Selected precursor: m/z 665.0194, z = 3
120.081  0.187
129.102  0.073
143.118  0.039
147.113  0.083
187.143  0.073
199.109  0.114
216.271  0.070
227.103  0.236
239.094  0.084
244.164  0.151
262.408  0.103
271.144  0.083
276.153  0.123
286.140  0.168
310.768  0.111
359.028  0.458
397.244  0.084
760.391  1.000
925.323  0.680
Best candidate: VGLGFPEWYDAGKVVVEK (0.60); else something else (0.40)
Assigned peaks: 760.391 (b14++), 120.081 (immonium F), 276.153 (y2+), 147.113 (y1+), 129.102 (a2+)

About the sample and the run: Sample organism: Chlamydomonas reinhardtii. Experimental condition: material: cells, membrane-enriched pellet; treatment: control (UV-B blocked); time: 16 h; medium: High Salt Medium. Protein cleavage by trypsin. Measurements were performed with Q Exactive HF as the instrument.